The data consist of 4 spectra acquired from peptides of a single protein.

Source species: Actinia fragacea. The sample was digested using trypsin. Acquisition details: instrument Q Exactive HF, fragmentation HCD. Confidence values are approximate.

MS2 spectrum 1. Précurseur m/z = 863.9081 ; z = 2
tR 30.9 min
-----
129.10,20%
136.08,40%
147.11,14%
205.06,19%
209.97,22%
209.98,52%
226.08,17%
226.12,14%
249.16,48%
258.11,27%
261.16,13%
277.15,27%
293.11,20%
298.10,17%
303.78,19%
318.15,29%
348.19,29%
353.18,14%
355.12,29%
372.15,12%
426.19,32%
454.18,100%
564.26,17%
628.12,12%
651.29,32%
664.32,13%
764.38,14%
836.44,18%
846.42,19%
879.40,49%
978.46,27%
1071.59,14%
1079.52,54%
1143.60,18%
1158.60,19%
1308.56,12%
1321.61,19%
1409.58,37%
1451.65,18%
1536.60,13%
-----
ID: IYENQTVDLSSESNK (very high)
Peak assignments: 129.10: y1-H2O, 136.08: imm. Y, 147.11: y1, 249.16: a2, 261.16: y2, 277.15: b2, 348.19: y3, 372.15: internal-ENQ, 564.26: y5, 651.29: y6, 764.38: y7, 879.40: y8, 978.46: y9, 1079.52: y10, 1321.61: y12

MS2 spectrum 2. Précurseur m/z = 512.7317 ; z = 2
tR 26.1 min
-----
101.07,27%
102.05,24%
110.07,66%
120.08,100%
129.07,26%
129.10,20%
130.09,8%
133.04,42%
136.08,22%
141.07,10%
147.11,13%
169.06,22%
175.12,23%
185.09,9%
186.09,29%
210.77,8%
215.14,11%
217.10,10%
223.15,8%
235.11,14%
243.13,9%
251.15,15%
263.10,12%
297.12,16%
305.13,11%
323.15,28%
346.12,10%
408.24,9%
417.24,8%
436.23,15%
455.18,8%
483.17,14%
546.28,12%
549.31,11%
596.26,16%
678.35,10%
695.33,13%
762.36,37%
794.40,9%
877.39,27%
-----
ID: FDSEELER (very high)
Peak assignments: 102.05: imm. E, 120.08: imm. F, 175.12: y1, 235.11: a2, 263.10: b2, 417.24: y3, 546.28: y4, 762.36: y6, 877.39: y7

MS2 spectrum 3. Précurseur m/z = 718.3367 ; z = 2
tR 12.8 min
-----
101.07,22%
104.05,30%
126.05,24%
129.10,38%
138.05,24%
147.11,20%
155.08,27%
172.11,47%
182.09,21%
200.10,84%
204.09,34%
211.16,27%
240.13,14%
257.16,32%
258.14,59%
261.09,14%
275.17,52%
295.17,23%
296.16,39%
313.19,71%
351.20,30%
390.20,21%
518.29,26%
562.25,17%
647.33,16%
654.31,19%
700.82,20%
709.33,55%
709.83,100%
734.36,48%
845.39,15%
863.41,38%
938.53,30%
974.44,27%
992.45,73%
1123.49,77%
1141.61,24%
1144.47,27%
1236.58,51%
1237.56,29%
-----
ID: QALMEESEKDQK (very high)
Peak assignments: 101.07: a1, 104.05: imm. M, 129.10: y1-H2O, 147.11: y1, 172.11: a2, 182.09: b2-H2O, 200.10: b2, 257.16: y2-H2O, 258.14: y2-NH3, 261.09: internal-ME, 275.17: y2, 295.17: b3-H2O, 296.16: b3-NH3, 313.19: b3, 390.20: y3, 518.29: y4, 562.25: y9++, 647.33: y5, 654.31: y11++, 709.33: precursor-H2O++, 709.83: precursor-NH3++, 734.36: y6, 845.39: y7-H2O, 863.41: y7, 974.44: y8-H2O, 992.45: y8, 1123.49: y9, 1144.47: b10-NH3, 1236.58: y10

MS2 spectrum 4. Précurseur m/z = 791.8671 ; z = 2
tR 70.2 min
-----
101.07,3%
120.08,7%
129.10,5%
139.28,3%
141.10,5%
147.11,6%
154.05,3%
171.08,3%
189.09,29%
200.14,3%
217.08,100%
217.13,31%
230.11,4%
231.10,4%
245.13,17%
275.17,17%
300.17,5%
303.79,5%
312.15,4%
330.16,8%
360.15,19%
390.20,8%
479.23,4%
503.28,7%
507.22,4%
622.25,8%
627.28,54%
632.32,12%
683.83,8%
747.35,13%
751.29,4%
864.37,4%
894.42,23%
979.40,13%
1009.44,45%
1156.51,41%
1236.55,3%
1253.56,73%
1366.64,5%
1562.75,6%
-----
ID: SELPFDFDELDGAK (very high)
Peak assignments: 120.08: imm. F, 129.10: y1-H2O, 147.11: y1, 189.09: a2, 200.14: y2-H2O, 217.08: b2, 217.13: internal-PF-CO, 245.13: internal-PF, 275.17: y3, 312.15: b3-H2O, 330.16: b3, 360.15: internal-PFD, 390.20: y4, 503.28: y5, 507.22: internal-PFDF, 622.25: internal-PFDFD, 627.28: y11++, 632.32: y6, 683.83: y12++, 747.35: y7, 751.29: internal-PFDFDE, 894.42: y8, 1009.44: y9, 1156.51: y10, 1253.56: y11, 1366.64: y12

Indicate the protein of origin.
GRIP and coiled-coil domain-containing protein 2-like (LOC116301995, A0A6P8IJG5, Actinia tenebrosa).